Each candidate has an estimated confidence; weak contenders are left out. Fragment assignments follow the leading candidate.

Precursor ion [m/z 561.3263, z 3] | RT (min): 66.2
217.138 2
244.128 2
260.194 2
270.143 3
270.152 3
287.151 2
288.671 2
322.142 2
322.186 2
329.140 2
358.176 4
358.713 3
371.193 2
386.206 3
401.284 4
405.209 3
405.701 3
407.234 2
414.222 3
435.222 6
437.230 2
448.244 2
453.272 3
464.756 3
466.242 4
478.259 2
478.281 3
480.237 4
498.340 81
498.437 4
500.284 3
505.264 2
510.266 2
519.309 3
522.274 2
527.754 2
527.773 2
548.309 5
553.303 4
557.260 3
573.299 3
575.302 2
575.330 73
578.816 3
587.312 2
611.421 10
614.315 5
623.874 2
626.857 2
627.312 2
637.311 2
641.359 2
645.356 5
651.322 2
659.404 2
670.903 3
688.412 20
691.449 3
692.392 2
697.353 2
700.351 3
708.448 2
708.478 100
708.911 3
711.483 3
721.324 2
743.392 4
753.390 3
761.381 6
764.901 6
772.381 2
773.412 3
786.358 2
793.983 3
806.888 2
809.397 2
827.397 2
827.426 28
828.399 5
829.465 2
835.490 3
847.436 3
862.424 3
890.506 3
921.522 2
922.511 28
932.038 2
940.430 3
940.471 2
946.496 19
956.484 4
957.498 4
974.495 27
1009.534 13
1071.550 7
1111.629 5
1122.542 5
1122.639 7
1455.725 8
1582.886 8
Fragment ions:
mz,ion
244.13,internal-DK
329.14,b3
371.19,internal-LAEG
401.28,y3
405.21,b8-H2O++
405.70,b8-NH3++
414.22,b8++
498.34,y4
527.77,b10-NH3++
548.31,y10-NH3++
553.30,b5-NH3
611.42,y5
641.36,b6
691.45,y6-NH3
708.48,y6
753.39,b7-NH3
827.43,b8
946.50,a9
956.48,b9-H2O
974.50,b9
1071.55,b10
1582.89,y14
Peptide call: VNDKLAEGFPLPLLR
Certainty: 0.99
PTMs: none
Elemental formula: C78H128N20O21
Explained intensity: 47%
Bond coverage: 8 of 14
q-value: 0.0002
Source protein: Lipopolysaccharide-binding protein (LBP, Q2TBI0)
Residues: 440-454
Precursor neutral mass: 1680.957 Da

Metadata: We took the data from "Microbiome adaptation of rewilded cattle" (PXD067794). This one is from Bos taurus. Experimental condition: material: feces; setting: rewilded free-ranging herd, forest and coastal foraging; extract: microbial cell protein, in-gel tryptic digest. Proteins were proteolysed with trypsin. Mass spectrometer: timsTOF Pro.